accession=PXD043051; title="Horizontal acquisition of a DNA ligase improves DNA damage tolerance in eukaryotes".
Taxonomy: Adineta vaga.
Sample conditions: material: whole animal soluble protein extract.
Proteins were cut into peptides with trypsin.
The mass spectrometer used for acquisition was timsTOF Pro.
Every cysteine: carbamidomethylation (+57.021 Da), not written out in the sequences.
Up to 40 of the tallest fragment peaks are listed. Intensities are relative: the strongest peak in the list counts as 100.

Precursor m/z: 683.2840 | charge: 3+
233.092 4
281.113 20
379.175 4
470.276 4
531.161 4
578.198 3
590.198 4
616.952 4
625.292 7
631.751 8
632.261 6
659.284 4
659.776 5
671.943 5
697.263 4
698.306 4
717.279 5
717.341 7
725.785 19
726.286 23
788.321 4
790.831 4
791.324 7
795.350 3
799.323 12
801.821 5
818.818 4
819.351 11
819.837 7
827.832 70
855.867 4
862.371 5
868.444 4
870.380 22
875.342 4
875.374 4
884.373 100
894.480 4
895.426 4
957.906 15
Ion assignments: b16^2 = 884.37, b15^2 = 827.83, b13^2 13C = 726.29, y2 = 281.11, b13^2 = 725.79, b17^2 = 957.91, b14^2 = 799.32, b11^2 = 631.75, b6 = 717.34, b13-17^2 = 717.28, b16-18^2 = 875.37, b15-18^2 = 818.82
Proposed peptides:
* KKEESDEEGDDMGFGLFD	0.90
Modified residues: none | Formula: C86H126N20O36S | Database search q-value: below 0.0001 | Precursor neutral mass: 2046.830 Da